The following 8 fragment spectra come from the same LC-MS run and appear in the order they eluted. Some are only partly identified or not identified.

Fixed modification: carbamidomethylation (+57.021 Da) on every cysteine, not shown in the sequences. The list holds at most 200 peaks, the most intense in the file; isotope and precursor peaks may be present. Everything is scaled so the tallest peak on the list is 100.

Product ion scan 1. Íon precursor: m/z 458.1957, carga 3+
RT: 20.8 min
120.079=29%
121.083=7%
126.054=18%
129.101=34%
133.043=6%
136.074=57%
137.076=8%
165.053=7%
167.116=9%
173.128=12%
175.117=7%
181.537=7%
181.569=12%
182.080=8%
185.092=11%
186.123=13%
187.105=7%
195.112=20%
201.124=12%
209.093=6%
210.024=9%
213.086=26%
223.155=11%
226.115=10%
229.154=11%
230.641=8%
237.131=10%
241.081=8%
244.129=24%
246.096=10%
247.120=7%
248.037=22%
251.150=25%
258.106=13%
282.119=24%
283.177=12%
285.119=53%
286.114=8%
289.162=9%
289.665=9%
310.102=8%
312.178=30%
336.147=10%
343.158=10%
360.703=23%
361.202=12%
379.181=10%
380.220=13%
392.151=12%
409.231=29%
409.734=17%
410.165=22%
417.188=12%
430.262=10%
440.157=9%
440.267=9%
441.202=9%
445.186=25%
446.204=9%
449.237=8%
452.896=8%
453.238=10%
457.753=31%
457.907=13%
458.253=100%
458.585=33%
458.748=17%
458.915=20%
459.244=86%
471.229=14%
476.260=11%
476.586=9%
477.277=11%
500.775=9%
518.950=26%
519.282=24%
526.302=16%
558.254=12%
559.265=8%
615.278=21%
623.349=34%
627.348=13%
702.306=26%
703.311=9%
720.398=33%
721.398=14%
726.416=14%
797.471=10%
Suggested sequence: GSHYPESGSSVHE
Est. probability: 99%
Next best: nothing close
Modifications: none
Formula: C57H81N17O23
Share of listed intensity explained: 18%
Protein's organism: Homo sapiens
Measured neutral mass: 1371.565 Da
Annotation:
285.119 y2
471.229 y4
558.254 y5
615.278 y6
702.306 y7
282.119 b3
445.186 b4
336.147 b6++
417.188 a4
136.074 imm Y
137.076 imm Y isotope
703.311 y7 isotope

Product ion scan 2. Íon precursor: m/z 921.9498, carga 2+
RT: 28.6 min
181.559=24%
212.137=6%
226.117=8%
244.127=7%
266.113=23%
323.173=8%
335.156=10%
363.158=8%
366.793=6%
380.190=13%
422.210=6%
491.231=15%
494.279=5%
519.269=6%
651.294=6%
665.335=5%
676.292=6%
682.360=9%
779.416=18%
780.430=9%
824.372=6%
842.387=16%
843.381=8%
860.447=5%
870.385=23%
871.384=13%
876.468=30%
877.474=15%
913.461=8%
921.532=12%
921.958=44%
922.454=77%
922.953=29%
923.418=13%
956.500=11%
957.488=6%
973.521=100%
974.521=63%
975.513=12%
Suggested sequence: [-17.0265]-QGPPQQGGHPPPPQGRPQ
Est. probability: 90%
Next best: nothing close
Modifications: cyclisation to pyroglutamate on the N-terminus
Formula: C80H119N27O24
Share of listed intensity explained: 74%
Protein's organism: Homo sapiens
Measured neutral mass: 1841.885 Da
Annotation:
244.127 y2
682.360 y6
779.416 y7
876.468 y8
973.521 y9
266.113 b3
870.385 b9
226.117 y2-H2O
665.335 y6-NH3
956.500 y9-NH3
842.387 a9
921.958 parent++
323.173 internal-PPQ
380.190 internal-GPPQ
871.384 b9 isotope
877.474 y8 isotope
922.454 parent++ isotope
922.953 parent++ 2nd isotope
974.521 y9 isotope

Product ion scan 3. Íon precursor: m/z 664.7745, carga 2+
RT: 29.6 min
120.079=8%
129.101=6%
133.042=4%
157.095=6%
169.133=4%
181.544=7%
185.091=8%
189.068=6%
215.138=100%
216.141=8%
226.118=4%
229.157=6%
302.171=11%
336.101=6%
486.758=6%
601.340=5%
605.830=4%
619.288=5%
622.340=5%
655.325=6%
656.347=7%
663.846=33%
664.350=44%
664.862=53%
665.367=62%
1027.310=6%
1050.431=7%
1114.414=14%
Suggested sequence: MGM[+15.9949]CGKSCVSPV
Est. probability: 70%
Next best: M[+15.9949]GMCGKSCVSPV - 20%
The site of the modification is ambiguous.
Protein's organism: Homo sapiens
Measured neutral mass: 1327.534 Da
Annotation for the leading candidate:
215.138 y2
302.171 y3
189.068 b2
336.101 b3
1114.414 b10
157.095 internal-SP-CO
185.091 internal-SP
133.042 imm C(cam)
216.141 y2 isotope

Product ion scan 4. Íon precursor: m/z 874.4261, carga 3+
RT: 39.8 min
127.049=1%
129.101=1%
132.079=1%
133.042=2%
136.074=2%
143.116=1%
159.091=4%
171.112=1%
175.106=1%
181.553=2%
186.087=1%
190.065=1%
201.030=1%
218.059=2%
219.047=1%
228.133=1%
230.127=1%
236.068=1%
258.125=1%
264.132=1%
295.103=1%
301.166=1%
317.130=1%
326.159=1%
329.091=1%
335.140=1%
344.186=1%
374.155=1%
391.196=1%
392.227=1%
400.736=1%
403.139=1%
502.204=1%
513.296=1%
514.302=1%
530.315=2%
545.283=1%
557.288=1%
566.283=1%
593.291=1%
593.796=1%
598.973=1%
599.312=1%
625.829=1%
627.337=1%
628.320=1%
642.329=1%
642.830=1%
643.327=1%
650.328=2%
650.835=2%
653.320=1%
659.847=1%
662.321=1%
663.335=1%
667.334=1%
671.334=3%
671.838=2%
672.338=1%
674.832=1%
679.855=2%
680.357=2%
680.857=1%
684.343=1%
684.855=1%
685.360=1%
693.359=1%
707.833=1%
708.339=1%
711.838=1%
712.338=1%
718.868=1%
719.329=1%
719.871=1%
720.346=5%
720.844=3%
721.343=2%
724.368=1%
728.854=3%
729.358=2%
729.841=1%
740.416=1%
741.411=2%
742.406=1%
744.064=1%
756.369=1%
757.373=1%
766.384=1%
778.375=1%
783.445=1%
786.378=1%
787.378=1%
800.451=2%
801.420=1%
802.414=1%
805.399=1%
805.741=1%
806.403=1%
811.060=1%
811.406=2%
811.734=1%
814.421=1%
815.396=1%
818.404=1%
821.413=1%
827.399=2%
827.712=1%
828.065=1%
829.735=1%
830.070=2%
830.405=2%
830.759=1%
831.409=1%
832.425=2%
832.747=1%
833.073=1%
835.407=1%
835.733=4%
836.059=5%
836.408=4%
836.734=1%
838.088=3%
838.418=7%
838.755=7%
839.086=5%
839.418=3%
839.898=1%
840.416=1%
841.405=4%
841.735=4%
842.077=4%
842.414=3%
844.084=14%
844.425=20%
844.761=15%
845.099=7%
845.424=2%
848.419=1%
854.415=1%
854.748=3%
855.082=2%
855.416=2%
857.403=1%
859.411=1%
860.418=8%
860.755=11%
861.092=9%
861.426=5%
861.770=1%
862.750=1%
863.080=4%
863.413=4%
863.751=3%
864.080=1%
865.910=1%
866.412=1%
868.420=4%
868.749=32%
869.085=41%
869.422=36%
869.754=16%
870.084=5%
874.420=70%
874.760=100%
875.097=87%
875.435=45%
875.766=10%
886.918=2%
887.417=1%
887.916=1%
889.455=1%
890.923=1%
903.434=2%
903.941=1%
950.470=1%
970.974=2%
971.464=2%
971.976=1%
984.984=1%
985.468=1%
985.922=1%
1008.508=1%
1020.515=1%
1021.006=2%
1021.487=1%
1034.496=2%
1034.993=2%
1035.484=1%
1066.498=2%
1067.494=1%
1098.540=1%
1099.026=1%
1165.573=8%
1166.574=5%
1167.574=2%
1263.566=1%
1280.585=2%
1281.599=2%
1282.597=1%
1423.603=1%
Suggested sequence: VAWRNRCQNRDVRQYVQGCGV
Est. probability: 99%
Next best: nothing close
Modifications: only the fixed ones
Formula: C108H173N41O32S2
Share of listed intensity explained: 64%
Protein's organism: Homo sapiens
Measured neutral mass: 2620.256 Da
Annotation:
175.106 y2
335.140 y3
1066.498 y9
1165.573 y10
1280.585 y11
839.898 y14++
841.405 y20+++
171.112 b2
513.296 b4
627.337 b5
783.445 b6
392.227 b6++
593.291 b9++
671.334 b10++
728.854 b11++
778.375 b12++
1263.566 y11-NH3
662.321 b10-H2O++
720.346 b11-NH3++
143.116 a2
868.420 parent-H2O+++
868.749 parent-NH3+++
874.420 parent+++
391.196 internal-QYV
403.139 internal-CQN
133.042 imm C(cam)
136.074 imm Y
159.091 imm W
514.302 b4 isotope
593.796 b9++ isotope
671.838 b10++ isotope
672.338 b10++ 2nd isotope
720.844 b11-NH3++ isotope
721.343 b11-NH3++ 2nd isotope
729.358 b11++ isotope
841.735 y20+++ isotope
842.077 y20+++ 2nd isotope
842.414 y20+++ 3rd isotope
869.085 parent-NH3+++ isotope
869.422 parent-NH3+++ 2nd isotope
869.754 parent-NH3+++ 3rd isotope
874.760 parent+++ isotope
875.097 parent+++ 2nd isotope
875.435 parent+++ 3rd isotope
1067.494 y9 isotope
1166.574 y10 isotope
1167.574 y10 2nd isotope
1281.599 y11 isotope
1282.597 y11 2nd isotope

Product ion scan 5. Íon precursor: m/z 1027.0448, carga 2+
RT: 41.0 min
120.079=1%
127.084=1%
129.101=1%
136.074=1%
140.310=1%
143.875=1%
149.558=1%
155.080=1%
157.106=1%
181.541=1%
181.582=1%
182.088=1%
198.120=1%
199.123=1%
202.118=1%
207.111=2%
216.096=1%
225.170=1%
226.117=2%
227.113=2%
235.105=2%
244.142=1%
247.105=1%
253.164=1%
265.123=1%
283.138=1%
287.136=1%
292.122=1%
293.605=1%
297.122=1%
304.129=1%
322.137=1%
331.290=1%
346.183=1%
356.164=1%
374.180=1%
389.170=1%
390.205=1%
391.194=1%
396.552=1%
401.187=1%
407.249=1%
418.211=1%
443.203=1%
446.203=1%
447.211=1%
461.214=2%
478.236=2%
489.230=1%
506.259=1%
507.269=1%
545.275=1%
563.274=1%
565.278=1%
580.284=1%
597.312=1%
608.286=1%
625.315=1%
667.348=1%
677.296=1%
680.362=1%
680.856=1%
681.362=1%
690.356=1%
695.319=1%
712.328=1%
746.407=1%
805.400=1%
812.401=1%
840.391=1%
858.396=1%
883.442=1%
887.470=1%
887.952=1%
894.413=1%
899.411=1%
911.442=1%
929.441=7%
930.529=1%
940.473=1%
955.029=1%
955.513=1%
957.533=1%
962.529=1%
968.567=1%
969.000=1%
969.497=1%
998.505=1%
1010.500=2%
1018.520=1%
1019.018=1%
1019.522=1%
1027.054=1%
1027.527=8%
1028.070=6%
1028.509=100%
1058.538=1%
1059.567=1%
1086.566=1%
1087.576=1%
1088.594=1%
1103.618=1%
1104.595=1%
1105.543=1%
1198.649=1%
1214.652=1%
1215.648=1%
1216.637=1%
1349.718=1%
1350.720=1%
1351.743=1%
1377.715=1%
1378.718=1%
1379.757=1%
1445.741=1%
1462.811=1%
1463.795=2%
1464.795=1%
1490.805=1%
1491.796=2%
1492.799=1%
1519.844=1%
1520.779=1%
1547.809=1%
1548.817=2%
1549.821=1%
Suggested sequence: RLHGKTTYEKYLGPQYV
Est. probability: 90%
Next best: nothing close
Modifications: none
Formula: C95H145N25O26
Share of listed intensity explained: 10%
Protein's organism: Homo sapiens
Measured neutral mass: 2052.075 Da
Annotation:
506.259 y4
563.274 y5
680.856 y11++
407.249 b3
957.533 b8
1086.566 b9
1214.652 b10
1377.715 b11
1490.805 b12
1547.809 b13
391.194 y3-H2O
489.230 y4-NH3
883.442 y15-H2O++
940.473 y16-NH3++
253.164 b2-NH3
680.362 b11-H2O++
1349.718 a11
1462.811 a12
1018.520 parent-NH3++
136.074 imm Y
681.362 y11++ isotope
1019.018 parent-NH3++ isotope
1019.522 parent-NH3++ 2nd isotope
1087.576 b9 isotope
1215.648 b10 isotope
1350.720 a11 isotope
1378.718 b11 isotope

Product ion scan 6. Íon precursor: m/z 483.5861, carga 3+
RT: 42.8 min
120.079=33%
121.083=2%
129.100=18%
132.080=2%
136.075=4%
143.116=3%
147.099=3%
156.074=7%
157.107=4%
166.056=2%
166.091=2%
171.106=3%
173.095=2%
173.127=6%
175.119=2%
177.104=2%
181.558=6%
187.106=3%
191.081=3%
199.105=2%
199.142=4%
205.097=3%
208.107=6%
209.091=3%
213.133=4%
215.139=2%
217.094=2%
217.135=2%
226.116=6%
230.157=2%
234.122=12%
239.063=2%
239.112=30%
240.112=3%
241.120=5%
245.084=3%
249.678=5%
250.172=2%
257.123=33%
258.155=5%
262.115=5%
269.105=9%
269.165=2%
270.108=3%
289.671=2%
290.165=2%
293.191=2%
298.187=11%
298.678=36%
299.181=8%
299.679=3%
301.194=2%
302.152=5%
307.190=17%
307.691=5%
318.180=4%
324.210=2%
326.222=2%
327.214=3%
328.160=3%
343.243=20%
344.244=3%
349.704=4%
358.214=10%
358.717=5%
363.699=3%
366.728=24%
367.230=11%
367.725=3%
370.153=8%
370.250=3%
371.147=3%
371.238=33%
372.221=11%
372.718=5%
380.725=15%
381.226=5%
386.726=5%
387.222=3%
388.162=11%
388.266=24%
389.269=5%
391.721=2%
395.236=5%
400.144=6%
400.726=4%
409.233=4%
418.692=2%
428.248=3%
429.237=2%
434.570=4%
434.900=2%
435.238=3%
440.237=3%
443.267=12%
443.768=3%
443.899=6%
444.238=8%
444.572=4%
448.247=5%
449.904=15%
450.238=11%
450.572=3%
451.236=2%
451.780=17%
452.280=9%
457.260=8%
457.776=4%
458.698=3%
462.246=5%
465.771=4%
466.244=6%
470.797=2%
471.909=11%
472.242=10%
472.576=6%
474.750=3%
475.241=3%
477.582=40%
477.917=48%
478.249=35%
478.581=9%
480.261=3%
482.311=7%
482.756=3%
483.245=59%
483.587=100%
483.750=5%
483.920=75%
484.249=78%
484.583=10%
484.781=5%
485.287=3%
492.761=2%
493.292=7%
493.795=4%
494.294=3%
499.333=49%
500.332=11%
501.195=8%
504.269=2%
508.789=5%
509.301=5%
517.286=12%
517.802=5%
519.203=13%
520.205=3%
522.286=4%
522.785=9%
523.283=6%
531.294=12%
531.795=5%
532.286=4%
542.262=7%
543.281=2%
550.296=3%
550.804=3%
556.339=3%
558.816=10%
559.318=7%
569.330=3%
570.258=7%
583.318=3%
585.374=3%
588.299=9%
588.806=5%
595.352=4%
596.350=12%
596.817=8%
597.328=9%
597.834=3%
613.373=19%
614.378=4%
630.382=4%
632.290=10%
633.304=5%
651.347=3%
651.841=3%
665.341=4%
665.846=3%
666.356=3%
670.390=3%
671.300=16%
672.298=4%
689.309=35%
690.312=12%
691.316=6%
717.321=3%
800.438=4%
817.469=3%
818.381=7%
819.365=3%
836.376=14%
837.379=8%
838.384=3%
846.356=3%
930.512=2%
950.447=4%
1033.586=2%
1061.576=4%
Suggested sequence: RTLKNFGLMMHT
Est. probability: 99%
Next best: nothing close
Modifications: none
Formula: C63H105N19O16S2
Share of listed intensity explained: 56%
Protein's organism: Homo sapiens
Measured neutral mass: 1447.736 Da
Annotation:
257.123 y2
388.162 y3
519.203 y4
632.290 y5
689.309 y6
836.376 y7
418.692 y7++
258.155 b2
371.238 b3
499.333 b4
250.172 b4++
613.373 b5
307.190 b5++
380.725 b6++
817.469 b7
409.233 b7++
465.771 b8++
1061.576 b9
531.294 b9++
596.817 b10++
665.341 b11++
239.112 y2-H2O
370.153 y3-H2O
501.195 y4-H2O
671.300 y6-H2O
596.350 b5-NH3
298.187 b5-H2O++
298.678 b5-NH3++
800.438 b7-NH3
400.726 b7-NH3++
457.260 b8-NH3++
522.286 b9-H2O++
522.785 b9-NH3++
588.299 b10-NH3++
230.157 a2
343.243 a3
1033.586 a9
477.582 parent-H2O+++
477.917 parent-NH3+++
483.587 parent+++
205.097 internal-FG
215.139 internal-TL
234.122 internal-NF-CO
262.115 internal-NF
269.105 internal-MH
302.152 internal-GLM
318.180 internal-FGL
400.144 internal-MMH
120.079 imm F
121.083 imm F isotope
240.112 y2-H2O isotope
270.108 internal-MH isotope
299.181 b5-NH3++ isotope
299.679 b5-NH3++ 2nd isotope
307.691 b5++ isotope
344.244 a3 isotope
381.226 b6++ isotope
478.249 parent-NH3+++ isotope
478.581 parent-NH3+++ 2nd isotope
483.920 parent+++ isotope
500.332 b4 isotope
520.205 y4 isotope
523.283 b9-NH3++ isotope
531.795 b9++ isotope
588.806 b10-NH3++ isotope
614.378 b5 isotope
665.846 b11++ isotope
672.298 y6-H2O isotope
690.312 y6 isotope
691.316 y6 2nd isotope
837.379 y7 isotope
838.384 y7 2nd isotope

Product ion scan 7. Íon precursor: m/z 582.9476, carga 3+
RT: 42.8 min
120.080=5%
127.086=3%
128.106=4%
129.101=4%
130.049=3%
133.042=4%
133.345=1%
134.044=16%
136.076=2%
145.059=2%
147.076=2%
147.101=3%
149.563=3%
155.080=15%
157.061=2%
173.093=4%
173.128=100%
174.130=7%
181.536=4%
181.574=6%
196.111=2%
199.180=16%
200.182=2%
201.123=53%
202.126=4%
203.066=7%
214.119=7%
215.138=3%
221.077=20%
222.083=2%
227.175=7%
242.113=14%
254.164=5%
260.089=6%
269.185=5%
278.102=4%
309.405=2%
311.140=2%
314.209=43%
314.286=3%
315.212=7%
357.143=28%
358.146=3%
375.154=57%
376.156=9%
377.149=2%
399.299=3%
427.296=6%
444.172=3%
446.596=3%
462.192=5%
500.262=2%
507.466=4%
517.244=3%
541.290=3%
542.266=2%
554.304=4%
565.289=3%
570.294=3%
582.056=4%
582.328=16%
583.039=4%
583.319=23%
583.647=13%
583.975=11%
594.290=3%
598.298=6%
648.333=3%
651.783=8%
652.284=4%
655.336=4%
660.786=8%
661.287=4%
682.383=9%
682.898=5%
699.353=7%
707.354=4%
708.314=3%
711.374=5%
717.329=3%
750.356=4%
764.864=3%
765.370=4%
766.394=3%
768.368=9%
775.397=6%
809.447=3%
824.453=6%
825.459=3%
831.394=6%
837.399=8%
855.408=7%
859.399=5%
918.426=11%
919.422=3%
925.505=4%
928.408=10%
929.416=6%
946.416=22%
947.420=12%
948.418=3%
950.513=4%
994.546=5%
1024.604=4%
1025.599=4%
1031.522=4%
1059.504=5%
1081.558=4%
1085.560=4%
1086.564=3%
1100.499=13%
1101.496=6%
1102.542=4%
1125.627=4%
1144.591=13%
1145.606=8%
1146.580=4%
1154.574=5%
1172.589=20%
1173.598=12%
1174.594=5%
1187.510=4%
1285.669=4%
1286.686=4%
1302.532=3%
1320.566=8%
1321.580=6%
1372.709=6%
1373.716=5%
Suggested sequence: SILIPRQSETCSPGSD
Est. probability: 99%
Next best: nothing close
Modifications: only the fixed ones
Formula: C71H119N21O28S
Share of listed intensity explained: 48%
Measured neutral mass: 1745.821 Da
Annotation:
134.044 y1
221.077 y2
278.102 y3
375.154 y4
462.192 y5
1320.566 y12
660.786 y12++
717.329 y13++
201.123 b2
314.209 b3
427.296 b4
1024.604 b9
1125.627 b10
1285.669 b11
1372.709 b12
203.066 y2-H2O
260.089 y3-H2O
357.143 y4-H2O
444.172 y5-H2O
1302.532 y12-H2O
651.783 y12-H2O++
708.314 y13-H2O++
764.864 y14-H2O++
765.370 y14-NH3++
173.128 a2
399.299 a4
254.164 internal-PR
598.298 internal-PRQSE
699.353 internal-PRQSET
174.130 a2 isotope
202.126 b2 isotope
315.212 b3 isotope
358.146 y4-H2O isotope
376.156 y4 isotope
652.284 y12-H2O++ isotope
661.287 y12++ isotope
1025.599 b9 isotope
1321.580 y12 isotope
1373.716 b12 isotope

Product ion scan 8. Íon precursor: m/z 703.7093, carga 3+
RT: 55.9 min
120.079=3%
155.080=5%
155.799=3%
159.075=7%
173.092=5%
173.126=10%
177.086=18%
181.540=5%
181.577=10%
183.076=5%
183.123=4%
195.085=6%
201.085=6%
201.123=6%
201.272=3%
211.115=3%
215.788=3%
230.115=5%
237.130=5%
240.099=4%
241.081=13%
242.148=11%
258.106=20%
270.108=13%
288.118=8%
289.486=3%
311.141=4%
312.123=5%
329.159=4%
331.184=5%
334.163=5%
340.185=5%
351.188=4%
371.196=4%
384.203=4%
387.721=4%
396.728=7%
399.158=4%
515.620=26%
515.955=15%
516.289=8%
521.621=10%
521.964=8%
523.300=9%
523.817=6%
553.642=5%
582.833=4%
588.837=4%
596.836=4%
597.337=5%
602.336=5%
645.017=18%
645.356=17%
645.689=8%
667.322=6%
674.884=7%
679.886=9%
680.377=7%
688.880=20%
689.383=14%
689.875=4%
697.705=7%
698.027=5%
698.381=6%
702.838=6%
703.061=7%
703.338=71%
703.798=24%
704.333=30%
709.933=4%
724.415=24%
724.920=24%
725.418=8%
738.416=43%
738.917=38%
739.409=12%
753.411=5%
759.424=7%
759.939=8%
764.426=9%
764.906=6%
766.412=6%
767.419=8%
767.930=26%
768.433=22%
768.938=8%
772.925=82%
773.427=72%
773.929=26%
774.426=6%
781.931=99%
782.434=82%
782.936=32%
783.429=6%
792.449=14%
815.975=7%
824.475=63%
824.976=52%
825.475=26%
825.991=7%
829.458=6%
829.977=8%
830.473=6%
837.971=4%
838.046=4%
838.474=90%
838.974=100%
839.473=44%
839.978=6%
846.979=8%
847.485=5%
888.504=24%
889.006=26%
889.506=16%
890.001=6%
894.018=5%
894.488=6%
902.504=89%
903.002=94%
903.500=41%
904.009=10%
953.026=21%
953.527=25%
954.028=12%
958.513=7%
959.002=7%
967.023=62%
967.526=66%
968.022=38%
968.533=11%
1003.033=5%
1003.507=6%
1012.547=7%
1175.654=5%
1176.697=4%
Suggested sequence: GHRQLSLPRFPSVSLQEAS
Est. probability: 99%
Next best: nothing close
Modifications: none
Formula: C92H149N29O28
Share of listed intensity explained: 58%
Protein's organism: Homo sapiens
Measured neutral mass: 2108.106 Da
Annotation:
177.086 y2
195.085 b2
351.188 b3
340.185 b6++
792.449 b7
396.728 b7++
523.300 b9++
596.836 b10++
688.880 b12++
738.416 b13++
781.931 b14++
838.474 b15++
902.504 b16++
967.023 b17++
159.075 y2-H2O
288.118 y3-H2O
334.163 b3-NH3
331.184 b6-H2O++
387.721 b7-H2O++
1175.654 b10-NH3
772.925 b14-H2O++
958.513 b17-NH3++
697.705 parent-H2O+++
173.092 internal-EA-CO
183.076 internal-EA-H2O
201.085 internal-EA
201.123 internal-LS
230.115 internal-QE-CO
240.099 internal-QE-H2O
242.148 internal-QL
258.106 internal-QE
120.079 imm F
597.337 b10++ isotope
689.383 b12++ isotope
738.917 b13++ isotope
773.427 b14-H2O++ isotope
773.929 b14-H2O++ 2nd isotope
774.426 b14-H2O++ 3rd isotope
782.434 b14++ isotope
782.936 b14++ 2nd isotope
838.974 b15++ isotope
839.473 b15++ 2nd isotope
839.978 b15++ 3rd isotope
903.002 b16++ isotope
903.500 b16++ 2nd isotope
904.009 b16++ 3rd isotope
967.526 b17++ isotope
968.022 b17++ 2nd isotope

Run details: Biological source: Homo sapiens. Sample conditions: material: tear fluid; extract: endogenous peptides (10 kDa filtrate). No protease was added before measurement. Instrument and fragmentation method: Orbitrap Eclipse, HCD.